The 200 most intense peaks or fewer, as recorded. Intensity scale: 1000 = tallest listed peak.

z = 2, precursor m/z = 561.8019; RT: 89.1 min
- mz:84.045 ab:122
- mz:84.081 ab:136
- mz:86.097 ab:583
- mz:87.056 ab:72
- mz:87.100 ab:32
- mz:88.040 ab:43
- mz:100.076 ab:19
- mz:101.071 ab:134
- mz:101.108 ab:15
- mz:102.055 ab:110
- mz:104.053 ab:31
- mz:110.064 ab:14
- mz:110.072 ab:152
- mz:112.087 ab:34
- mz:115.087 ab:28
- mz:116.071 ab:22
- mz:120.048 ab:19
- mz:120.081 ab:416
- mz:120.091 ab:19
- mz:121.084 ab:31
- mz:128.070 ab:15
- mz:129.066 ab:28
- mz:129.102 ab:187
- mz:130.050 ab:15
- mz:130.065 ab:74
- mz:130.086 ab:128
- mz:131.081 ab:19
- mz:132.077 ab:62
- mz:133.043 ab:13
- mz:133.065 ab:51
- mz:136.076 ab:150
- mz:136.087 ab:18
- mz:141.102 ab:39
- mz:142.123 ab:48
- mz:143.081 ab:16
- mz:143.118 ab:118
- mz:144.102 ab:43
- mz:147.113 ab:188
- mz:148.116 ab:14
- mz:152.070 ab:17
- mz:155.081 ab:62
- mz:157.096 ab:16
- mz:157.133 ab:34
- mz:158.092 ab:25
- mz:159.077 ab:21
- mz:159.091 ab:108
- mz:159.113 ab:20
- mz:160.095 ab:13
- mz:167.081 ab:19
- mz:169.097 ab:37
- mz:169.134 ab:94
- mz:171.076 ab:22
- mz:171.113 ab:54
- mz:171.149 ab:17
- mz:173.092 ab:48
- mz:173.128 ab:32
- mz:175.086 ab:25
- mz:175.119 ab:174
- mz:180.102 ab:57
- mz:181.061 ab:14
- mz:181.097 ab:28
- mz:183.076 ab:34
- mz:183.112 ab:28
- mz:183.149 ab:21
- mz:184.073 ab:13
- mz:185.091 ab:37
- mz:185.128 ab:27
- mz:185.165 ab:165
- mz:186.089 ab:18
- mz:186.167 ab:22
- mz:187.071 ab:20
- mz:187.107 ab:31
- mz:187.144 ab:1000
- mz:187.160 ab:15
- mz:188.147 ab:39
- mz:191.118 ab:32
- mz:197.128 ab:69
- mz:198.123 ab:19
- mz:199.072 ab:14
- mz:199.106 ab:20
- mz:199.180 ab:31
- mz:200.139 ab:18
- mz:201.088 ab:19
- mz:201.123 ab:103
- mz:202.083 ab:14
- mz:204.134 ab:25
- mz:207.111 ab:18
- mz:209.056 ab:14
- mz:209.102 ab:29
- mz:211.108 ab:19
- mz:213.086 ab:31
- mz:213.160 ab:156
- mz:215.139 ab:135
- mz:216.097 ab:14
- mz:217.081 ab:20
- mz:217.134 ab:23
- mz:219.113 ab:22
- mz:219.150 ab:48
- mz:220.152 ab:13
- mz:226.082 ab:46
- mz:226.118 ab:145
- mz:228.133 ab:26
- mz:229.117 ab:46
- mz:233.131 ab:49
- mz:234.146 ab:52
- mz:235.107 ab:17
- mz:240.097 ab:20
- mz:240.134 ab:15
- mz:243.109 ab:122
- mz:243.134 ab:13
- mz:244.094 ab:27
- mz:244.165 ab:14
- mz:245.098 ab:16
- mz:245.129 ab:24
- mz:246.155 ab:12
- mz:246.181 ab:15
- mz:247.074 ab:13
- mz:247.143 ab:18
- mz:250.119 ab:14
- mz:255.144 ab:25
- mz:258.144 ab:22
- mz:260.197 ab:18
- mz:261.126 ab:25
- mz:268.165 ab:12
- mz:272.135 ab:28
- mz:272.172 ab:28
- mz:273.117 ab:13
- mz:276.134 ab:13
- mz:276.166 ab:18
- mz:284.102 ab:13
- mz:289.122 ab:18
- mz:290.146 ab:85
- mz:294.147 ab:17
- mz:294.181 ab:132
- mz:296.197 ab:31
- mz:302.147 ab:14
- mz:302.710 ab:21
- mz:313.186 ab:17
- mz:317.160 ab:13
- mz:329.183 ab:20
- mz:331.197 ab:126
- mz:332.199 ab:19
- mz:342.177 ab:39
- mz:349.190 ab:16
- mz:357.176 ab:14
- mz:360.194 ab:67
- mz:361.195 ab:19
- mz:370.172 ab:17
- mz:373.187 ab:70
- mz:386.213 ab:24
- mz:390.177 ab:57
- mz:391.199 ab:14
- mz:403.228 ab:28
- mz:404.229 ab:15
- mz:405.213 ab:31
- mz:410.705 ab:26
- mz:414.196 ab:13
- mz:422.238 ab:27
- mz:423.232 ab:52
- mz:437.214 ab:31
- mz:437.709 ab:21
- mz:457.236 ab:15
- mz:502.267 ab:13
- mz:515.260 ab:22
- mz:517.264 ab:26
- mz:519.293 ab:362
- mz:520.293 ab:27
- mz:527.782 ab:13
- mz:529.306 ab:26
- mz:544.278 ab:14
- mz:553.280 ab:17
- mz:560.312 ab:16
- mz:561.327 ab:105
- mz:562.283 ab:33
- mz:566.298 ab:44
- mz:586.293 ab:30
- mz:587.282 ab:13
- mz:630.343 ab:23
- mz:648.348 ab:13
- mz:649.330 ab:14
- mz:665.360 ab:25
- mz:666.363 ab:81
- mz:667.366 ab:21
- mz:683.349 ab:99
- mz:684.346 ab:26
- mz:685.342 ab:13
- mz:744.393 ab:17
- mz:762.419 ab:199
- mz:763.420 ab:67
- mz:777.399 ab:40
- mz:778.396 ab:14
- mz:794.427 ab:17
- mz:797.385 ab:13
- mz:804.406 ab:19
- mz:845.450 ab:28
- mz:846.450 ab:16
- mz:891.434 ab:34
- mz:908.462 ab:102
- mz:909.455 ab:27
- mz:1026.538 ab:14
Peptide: TINQFPQFK, very strong, 99%
Mods: none | Monoisotopic mass: 1121.5869 Da | Share of listed intensity explained: 48% | Protein: Epoxide hydrolase (CELE_W01A11.1, Q23068) | Specificity: one end was not made by the enzyme | Stretches of unproven order: T1-I2
Identified fragments:
immonium Q-NH3	84.05
immonium K-NH3	84.08
immonium L/I	86.10
immonium N	87.06
immonium L/I isotope	87.10
immonium Q	101.07
immonium K	101.11
immonium F	120.08
immonium F isotope	121.08
y1-H2O	129.10
y1-NH3	130.09
y1	147.11
y1 isotope	148.12
a2	187.14
a2 isotope	188.15
b2-H2O	197.13
PQ-CO internal	198.12
IN-CO internal	200.14
b2	215.14
FP-CO internal	217.13
PQ internal	226.12
IN internal	228.13
NQ internal	243.11
FP internal	245.13
QF internal	276.13
y2	294.18
b3	329.18
QFP internal	373.19
NQF internal	390.18
y3-H2O	404.23
y3-NH3	405.21
y3	422.24
b4	457.24
y4-NH3	502.27
y4	519.29
y4 isotope	520.29
b5-H2O	586.29
b5-NH3	587.28
y5-NH3	649.33
y5	666.36
y5 isotope	667.37
b6-H2O	683.35
b6-H2O isotope	684.35
y6-NH3	777.40
y6-NH3 isotope	778.40
y6	794.43
y7-NH3	891.43
y7	908.46

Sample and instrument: Species listed for the study: Caenorhabditis elegans and Homo sapiens. Digestion: trypsin. Spectra were acquired by HCD fragmentation; the instrument was Q Exactive HF.